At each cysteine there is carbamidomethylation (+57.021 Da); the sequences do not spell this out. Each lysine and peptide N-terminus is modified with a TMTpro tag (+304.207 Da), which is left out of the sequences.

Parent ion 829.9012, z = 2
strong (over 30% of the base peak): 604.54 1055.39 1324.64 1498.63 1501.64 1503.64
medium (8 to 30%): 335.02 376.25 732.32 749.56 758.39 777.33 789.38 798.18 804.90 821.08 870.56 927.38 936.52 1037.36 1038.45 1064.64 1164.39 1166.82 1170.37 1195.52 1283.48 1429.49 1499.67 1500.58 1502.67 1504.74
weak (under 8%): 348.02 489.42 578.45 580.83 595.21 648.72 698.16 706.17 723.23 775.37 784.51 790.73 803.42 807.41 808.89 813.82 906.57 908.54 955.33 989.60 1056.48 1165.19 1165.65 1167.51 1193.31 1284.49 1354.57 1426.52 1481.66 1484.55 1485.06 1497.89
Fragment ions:
m/z 335.02: y_2
m/z 595.21: y_4
m/z 723.23: y_5
m/z 870.56: y_6
m/z 927.38: y_7
m/z 1055.39: y_8
m/z 1170.37: y_9
m/z 1283.48: y_10
m/z 376.25: b_1
m/z 489.42: b_2
m/z 604.54: b_3
m/z 732.32: b_4
m/z 789.38: b_5
m/z 936.52: b_6
m/z 1064.64: b_7
m/z 1195.52: b_8
m/z 1324.64: b_9
m/z 1484.55: b_10
m/z 706.17: y_5-NH3
m/z 1037.36: y_8-H2O
m/z 1038.45: y_8-NH3
m/z 908.54: a_6
m/z 1167.51: a_8
m/z 821.08: parent-H2O^2+
m/z 1056.48: y_8 M+1
m/z 1284.49: y_10 M+1
Matches:
1. ALDQGFQMECR: 99%
PTMs: only the fixed ones
Explained intensity: 52%
Bonds covered: 10 of 10
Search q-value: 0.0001
Protein: Retinal guanylyl cyclase 1 (Gucy2e, P52785)
Precursor neutral mass: 1657.788 Da

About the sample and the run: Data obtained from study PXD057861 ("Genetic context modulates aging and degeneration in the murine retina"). Species: Mus musculus. Sample details: material: retina; mixed conditions: nine mouse strains at 4, 12 and 18 months, both sexes, plus pooled carrier channel. Digested with trypsin. Note that the data were acquired on Orbitrap Eclipse with CID fragmentation. Expect fragment mass errors of up to 0.5 m/z.